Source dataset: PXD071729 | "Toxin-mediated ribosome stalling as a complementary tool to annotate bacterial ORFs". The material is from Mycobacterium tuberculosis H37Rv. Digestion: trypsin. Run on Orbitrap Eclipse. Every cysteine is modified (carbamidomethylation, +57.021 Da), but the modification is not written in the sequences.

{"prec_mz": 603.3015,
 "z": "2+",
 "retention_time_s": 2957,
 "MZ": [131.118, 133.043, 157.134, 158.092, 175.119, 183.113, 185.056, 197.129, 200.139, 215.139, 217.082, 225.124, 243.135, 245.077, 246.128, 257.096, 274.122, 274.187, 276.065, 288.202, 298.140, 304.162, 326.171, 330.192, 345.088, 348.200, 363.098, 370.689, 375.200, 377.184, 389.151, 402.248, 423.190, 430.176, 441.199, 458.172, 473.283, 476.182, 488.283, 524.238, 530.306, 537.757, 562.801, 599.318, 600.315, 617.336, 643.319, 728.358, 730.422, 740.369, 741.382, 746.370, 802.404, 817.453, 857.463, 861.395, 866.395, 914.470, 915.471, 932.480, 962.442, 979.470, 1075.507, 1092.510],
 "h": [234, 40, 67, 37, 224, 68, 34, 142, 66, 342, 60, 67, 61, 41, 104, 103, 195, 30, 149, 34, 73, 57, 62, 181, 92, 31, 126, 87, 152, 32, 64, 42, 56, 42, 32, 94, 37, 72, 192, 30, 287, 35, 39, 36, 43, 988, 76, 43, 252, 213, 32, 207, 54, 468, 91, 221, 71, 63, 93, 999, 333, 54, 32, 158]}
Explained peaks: 133.043 [immonium C(cam)]; 158.092 [y1-NH3]; 175.119 [y1]; 246.128 [a2]; 274.122 [b2]; 274.187 [y2]; 276.065 [int CD]; 345.088 [int CDS-H2O]; 363.098 [int CDS]; 389.151 [b3]; 402.248 [y3]; 458.172 [b4-H2O]; 473.283 [y4]; 476.182 [b4]; 530.306 [y5]; 537.757 [y10-H2O^2]; 600.315 [y6-NH3]; 617.336 [y6]; 730.422 [y7]; 817.453 [y8]; 914.470 [y9-H2O]; 932.480 [y9]; 1092.510 [y10]
First choice: LCDSLSGAQVR (99%)
Mass error: +1.2 ppm | Species: Mycobacterium tuberculosis | Observed mass: 1204.588 Da | Order taken from the database: none
Likely also present: ELTDEELAER (2+, m/z 602.79): 243.135 [b2]; 304.162 [y2]; 375.200 [y3]; 488.283 [y4]; 746.370 [y6]; 861.395 [y7]; 962.442 [y8]